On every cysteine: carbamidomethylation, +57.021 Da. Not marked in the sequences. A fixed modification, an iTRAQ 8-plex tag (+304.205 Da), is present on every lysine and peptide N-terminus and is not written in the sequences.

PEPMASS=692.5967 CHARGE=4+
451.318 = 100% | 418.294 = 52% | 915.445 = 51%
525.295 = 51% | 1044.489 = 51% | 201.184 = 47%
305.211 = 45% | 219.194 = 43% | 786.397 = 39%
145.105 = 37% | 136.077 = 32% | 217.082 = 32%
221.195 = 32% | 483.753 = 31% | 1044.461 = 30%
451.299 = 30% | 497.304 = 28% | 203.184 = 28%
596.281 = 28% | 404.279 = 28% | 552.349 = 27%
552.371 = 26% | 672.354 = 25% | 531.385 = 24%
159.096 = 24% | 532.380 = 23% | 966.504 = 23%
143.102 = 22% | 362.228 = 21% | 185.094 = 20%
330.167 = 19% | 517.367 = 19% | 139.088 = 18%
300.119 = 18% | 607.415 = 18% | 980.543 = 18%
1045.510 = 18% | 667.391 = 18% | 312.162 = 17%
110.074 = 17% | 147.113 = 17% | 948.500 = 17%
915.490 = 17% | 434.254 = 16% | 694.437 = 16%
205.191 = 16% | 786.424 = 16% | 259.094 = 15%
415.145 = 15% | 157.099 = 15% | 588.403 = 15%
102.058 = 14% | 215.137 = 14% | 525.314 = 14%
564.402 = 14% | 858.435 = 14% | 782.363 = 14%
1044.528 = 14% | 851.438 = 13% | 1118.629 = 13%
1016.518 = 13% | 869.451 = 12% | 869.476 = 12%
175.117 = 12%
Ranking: {"GYFNEELSEILSDPSDDTK": "very strong"}
Elemental formula: C107[13C]14H187N27[15N]2O44
Mass error: -4.3 ppm
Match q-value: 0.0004
Order taken from the database: L7-D13, S15-D16
Explained peaks: imm(Y) (136.077) | internal SDP (300.119) | tag ion (305.211) | internal ELS (330.167) | b1 (362.228) | internal DPSD (415.145) | y1 (451.318) | y6++ (483.753) | a2 (497.304) | b2 (525.295) | y2 (552.371) | y3 (667.391) | b3 (672.354) | b4 (786.397) | y5-H2O (851.438) | y5 (869.451) | b5 (915.445) | y6-H2O (948.500) | y6 (966.504) | b6 (1044.489)

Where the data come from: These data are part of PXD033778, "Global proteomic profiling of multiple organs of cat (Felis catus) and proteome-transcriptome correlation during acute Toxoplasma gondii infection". Source organism: Felis catus. The proteins underwent trypsin digestion. The data come from TripleTOF 5600.